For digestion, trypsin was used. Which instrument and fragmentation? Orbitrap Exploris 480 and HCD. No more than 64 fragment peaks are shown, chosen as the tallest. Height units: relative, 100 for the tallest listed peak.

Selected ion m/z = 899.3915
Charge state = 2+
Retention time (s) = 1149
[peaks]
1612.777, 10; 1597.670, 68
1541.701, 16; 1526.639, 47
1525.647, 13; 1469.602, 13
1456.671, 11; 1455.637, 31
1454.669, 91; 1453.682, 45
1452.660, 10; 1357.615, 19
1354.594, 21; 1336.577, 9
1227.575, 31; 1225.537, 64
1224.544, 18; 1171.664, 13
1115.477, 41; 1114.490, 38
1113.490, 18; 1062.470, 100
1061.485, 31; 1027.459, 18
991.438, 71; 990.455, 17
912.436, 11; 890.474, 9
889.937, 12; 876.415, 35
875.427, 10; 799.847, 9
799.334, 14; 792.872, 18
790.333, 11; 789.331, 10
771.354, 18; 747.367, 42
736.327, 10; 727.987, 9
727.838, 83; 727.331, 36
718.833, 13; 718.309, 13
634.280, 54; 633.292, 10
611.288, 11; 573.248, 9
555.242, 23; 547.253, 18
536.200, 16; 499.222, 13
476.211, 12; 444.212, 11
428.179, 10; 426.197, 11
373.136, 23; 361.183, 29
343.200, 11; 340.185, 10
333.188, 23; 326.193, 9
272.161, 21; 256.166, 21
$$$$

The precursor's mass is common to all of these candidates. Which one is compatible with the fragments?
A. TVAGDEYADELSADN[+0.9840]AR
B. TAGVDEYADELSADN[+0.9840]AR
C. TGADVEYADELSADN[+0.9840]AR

The answer is TVAGDEYADELSADN[+0.9840]AR, option A.

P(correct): 95%
Annotation:
| m/z | ion |
|---|---|
| 272.161 | b3 |
| 361.183 | y3 |
| 373.136 | AGDE internal |
| 426.197 | b5-H2O |
| 444.212 | b5 |
| 476.211 | y4 |
| 547.253 | y5 |
| 555.242 | b6-H2O |
| 573.248 | b6 |
| 634.280 | y6 |
| 718.309 | b7-H2O |
| 736.327 | b7 |
| 747.367 | y7 |
| 789.331 | b8-H2O |
| 790.333 | y15-H2O++ |
| 799.334 | y15++ |
| 876.415 | y8 |
| 991.438 | y9 |
| 1062.470 | y10 |
| 1225.537 | y11 |
| 1336.577 | y12-H2O |
| 1354.594 | y12 |
| 1469.602 | y13 |
| 1526.639 | y14 |
| 1597.670 | y15 |